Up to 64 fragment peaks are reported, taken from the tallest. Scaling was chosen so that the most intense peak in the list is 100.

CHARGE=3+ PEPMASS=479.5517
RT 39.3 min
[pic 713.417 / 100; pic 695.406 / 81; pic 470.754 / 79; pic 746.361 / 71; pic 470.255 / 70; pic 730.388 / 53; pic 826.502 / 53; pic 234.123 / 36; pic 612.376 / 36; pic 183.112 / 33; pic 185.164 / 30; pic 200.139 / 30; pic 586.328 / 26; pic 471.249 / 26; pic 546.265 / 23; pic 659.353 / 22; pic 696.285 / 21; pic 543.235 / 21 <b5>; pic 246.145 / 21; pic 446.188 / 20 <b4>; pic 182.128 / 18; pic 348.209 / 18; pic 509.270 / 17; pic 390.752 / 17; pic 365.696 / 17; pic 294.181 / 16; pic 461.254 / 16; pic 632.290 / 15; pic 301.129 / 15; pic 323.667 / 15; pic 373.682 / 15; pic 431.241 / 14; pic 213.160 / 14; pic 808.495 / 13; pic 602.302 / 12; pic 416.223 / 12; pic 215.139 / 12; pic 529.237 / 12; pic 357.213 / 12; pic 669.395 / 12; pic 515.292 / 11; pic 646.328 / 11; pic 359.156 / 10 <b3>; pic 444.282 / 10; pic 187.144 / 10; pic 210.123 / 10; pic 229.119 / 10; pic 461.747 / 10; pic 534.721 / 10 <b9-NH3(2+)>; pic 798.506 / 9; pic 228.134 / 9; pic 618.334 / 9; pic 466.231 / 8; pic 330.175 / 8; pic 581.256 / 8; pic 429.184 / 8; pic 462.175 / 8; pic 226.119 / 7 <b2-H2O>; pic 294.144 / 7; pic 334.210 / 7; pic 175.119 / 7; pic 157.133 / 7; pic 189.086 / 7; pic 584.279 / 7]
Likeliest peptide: DKDSPNQYHYVA - 90%
Modified residues: none
Calculated monoisotopic mass: 1435.6368 Da
Bonds covered: 3 of 11
Residues whose order the peaks leave open: D1-D3, N6-A12
Another precursor seems to contribute: QVALDHFK/2 at m/z 479.26, with b2 228.134, y2 294.181, y3 431.241, y4 546.265, y5 659.353, y6 730.388

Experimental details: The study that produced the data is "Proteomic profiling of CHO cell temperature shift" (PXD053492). Origin (species): Cricetulus griseus. Experimental condition: strain: CHO-K1 (monoclonal antibody producing); material: cells; medium: SFM-II; treatment: 37 °C (no shift). Protease: trypsin. Fragmentation was carried out by HCD, with Orbitrap Eclipse as the instrument.